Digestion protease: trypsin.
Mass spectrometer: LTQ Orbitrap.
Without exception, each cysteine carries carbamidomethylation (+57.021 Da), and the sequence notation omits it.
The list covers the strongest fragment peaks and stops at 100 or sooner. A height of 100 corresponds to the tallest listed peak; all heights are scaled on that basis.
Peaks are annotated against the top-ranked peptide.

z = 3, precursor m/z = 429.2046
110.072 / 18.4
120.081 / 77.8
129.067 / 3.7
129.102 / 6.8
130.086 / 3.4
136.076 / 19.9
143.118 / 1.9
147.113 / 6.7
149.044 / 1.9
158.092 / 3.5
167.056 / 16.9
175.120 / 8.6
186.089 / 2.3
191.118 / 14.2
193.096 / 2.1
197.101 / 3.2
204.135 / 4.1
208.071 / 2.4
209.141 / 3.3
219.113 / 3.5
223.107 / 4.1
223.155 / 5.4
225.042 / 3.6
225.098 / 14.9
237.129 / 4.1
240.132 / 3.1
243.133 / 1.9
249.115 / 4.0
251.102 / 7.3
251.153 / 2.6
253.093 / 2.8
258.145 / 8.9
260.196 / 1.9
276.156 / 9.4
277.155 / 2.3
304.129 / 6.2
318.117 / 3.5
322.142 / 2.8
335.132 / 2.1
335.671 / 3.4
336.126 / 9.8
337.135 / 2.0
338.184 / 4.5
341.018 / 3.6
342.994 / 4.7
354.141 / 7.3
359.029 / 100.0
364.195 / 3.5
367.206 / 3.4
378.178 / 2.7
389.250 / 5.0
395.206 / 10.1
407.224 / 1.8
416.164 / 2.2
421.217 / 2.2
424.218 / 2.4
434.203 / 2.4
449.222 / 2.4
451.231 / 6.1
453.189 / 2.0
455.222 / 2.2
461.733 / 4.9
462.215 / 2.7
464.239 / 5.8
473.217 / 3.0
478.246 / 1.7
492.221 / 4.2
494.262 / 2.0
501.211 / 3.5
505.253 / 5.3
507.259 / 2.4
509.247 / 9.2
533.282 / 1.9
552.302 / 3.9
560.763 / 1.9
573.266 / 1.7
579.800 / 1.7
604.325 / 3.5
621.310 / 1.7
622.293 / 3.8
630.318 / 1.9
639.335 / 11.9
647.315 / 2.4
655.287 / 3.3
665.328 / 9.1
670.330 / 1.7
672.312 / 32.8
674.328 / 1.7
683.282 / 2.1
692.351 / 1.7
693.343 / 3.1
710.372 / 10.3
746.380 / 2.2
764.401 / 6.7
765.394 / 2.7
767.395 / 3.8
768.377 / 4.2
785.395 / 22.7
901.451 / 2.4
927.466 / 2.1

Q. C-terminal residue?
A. That is arginine (R).

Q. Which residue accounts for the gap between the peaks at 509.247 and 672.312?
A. With a residue mass of 163.063, tyrosine (Y) matches the gap of 163.065.

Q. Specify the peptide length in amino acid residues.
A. Length: 10 residues.

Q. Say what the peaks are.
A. y1 = 175.12, y2 = 338.18, y3 = 395.21, y4 = 509.25, y5 = 672.31, y6 = 785.40, y7++ = 461.73, y8++ = 505.25, b4 = 501.21, y1-NH3 = 158.09, y3-NH3 = 378.18, y4-NH3 = 492.22, y5-NH3 = 655.29, y6-NH3 = 768.38, y9-H2O++ = 560.76, a4 = 473.22, int. ESH = 354.14, immonium H = 110.07, immonium F = 120.08, immonium Y = 136.08

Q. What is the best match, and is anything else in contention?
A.
- FESHIYNGYR, confident, 99%

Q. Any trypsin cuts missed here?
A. There are none.

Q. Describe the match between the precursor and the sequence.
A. The calculated value is m/z 429.2035, and the resulting error is +2.5 ppm.

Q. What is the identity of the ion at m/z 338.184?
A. m/z 338.184, ion y2, the last 2 residues (YR), charge 1+.